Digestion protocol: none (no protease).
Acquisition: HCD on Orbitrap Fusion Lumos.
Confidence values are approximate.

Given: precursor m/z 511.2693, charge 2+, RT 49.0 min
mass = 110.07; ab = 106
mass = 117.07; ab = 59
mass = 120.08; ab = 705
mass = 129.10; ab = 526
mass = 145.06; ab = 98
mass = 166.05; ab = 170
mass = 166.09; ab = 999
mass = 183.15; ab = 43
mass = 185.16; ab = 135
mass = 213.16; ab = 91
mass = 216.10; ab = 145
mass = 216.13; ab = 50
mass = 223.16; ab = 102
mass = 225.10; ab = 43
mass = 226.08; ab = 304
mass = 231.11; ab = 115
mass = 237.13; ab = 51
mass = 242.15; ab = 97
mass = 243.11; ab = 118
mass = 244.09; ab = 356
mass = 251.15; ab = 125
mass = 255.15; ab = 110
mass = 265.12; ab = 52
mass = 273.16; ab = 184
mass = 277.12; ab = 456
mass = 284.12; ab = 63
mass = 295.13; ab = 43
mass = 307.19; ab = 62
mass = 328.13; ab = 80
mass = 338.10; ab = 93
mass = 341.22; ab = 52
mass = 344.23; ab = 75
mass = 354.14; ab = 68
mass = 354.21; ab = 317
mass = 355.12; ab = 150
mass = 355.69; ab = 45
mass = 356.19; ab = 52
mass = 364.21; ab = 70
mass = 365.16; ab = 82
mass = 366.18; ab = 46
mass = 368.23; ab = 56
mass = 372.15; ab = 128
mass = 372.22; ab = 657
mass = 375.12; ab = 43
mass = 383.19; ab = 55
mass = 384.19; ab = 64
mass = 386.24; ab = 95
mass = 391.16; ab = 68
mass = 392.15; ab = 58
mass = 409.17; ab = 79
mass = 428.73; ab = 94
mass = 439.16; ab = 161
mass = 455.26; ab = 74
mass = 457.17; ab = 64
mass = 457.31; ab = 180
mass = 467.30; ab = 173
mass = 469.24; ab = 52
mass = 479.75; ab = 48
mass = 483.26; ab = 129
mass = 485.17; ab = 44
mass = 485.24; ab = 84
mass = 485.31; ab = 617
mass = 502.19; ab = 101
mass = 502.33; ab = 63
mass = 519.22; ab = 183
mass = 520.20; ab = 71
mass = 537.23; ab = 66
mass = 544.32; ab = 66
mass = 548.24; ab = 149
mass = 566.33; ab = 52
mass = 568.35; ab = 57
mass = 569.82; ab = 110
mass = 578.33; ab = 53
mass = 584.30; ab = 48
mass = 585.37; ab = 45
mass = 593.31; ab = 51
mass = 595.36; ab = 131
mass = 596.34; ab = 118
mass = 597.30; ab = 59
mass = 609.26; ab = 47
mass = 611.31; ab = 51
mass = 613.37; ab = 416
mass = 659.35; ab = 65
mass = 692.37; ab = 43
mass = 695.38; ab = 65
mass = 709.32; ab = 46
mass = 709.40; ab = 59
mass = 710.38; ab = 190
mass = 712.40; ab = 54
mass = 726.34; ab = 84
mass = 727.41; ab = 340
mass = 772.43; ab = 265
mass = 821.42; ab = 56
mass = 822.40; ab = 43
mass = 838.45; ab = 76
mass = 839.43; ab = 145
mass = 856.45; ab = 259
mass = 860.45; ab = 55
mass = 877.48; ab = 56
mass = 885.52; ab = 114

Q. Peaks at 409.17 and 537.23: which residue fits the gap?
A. A residue mass of 128.06, that of glutamine (Q), matches the observed gap of 128.06.

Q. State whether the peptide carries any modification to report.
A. The answer is no.

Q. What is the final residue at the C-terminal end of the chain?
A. Phenylalanine (F)

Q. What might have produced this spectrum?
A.
- GSKVIQNEF (confident, 99%)

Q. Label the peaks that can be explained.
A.
ion	m/z
y1	166.09
imm F	120.08
b4	372.22
b5	485.31
y2-18	277.12
b6	613.37
NE internal	244.09
b7	727.41
b4-18	354.21
NE-18 internal	226.08
b8	856.45
b7-17	710.38
b3	273.16
y4-18	519.22
a5	457.31
b5-18	467.30
NE-28 internal	216.10
b8-17	839.43
VI-28 internal	185.16
b6-18	595.36
QNE internal	372.15
QN internal	243.11
b6-17	596.34
b3-18	255.15
b2	145.06
IQ internal	242.15
b8^2	428.73
VI internal	213.16
y3	409.17
b8-18	838.45
a4	344.23
VIQN internal	455.26
y4-17	520.20
b7^2	364.21
QNE-18 internal	354.14
y3-18	391.16
y4	537.23
b6^2	307.19
a2	117.07
b7-18	709.40
y3-17	392.15
y7	877.48
y7-17	860.45
IQN internal	356.19
VIQ internal	341.22
SK internal	216.13
a6	585.37
b7-17^2	355.69
y2	295.13

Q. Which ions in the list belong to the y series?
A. y1, y2, y3, y4 and y7.

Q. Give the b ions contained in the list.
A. b2, b3, b4, b5, b6, b7 and b8.